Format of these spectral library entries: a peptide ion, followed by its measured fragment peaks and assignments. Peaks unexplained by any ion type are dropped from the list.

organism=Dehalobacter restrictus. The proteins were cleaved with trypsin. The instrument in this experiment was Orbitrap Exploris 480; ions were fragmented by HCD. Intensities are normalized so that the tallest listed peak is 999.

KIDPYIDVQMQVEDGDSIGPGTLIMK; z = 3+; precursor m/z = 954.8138
#1 129.102 [202] [y1-H2O]
#2 130.086 [71] [y1-NH3]
#3 136.076 [86] [immonium Y]
#4 147.113 [188] [y1]
#5 228.135 [94] [int. VQ]
#6 229.119 [69] [int. ID]
#7 260.106 [166] [int. QM]
#8 261.124 [70] [y2-NH3]
#9 278.154 [216] [y2]
#10 343.161 [101] [int. DVQ]
#11 357.213 [228] [b3]
#12 391.237 [134] [y3]
#13 489.234 [157] [int. IDPY]
#14 504.321 [102] [y4]
#15 617.329 [93] [b5]
#16 716.366 [94] [int. PYIDVQ]
#17 730.413 [326] [b6]
#18 759.443 [407] [y7]
#19 816.464 [999] [y8]
#20 845.440 [292] [b7]
#21 929.552 [156] [y9]
#22 944.508 [256] [b8]
#23 1016.582 [190] [y10]
#24 1072.568 [358] [b9]
#25 1131.605 [87] [y11]
#26 1188.630 [183] [y12]
#27 1203.607 [160] [b10]
#28 1303.656 [168] [y13]
#29 1331.665 [153] [b11]
#30 1414.689 [80] [y14-H2O]
#31 1430.741 [73] [b12]
#32 1432.702 [183] [y14]
#33 1531.768 [70] [y15]
Estimated confidence: very high

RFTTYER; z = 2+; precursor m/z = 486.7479
#1 112.087 [221] [immonium R-NH3]
#2 136.076 [238] [immonium Y]
#3 157.108 [146] [y1-H2O]
#4 158.092 [163] [y1-NH3]
#5 175.119 [999] [y1]
#6 477.743 [102] [prec-H2O^2]
#7 478.235 [822] [prec-NH3^2]
#8 506.272 [157] [b4]
#9 550.266 [69] [y4-H2O]
#10 568.272 [78] [y4]
#11 770.382 [257] [a6]
#12 781.353 [73] [b6-NH3]
#13 798.377 [296] [b6]
#14 816.388 [424] [y6]
Estimated confidence: very high

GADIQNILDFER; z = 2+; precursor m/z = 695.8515
#1 120.081 [694] [immonium F]
#2 129.066 [338] [b2]
#3 175.119 [529] [y1]
#4 244.093 [941] [b3]
#5 451.230 [534] [y3]
#6 566.256 [450] [y4]
#7 679.340 [954] [y5]
#8 792.424 [400] [y6]
#9 906.468 [999] [y7]
#10 1017.502 [490] [y8-NH3]
#11 1034.526 [855] [y8]
Estimated confidence: very high

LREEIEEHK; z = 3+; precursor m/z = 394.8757
#1 110.071 [999] [immonium H]
#2 112.087 [171] [immonium R-NH3]
#3 129.102 [883] [y1-H2O]
#4 130.086 [449] [y1-NH3]
#5 147.113 [516] [y1]
#6 284.172 [218] [y2]
#7 399.234 [150] [b3]
#8 500.285 [214] [a4]
#9 524.245 [219] [y4-H2O]
#10 528.278 [690] [b4]
#11 542.255 [229] [y4]
#12 641.362 [180] [b5]
Estimated confidence: very high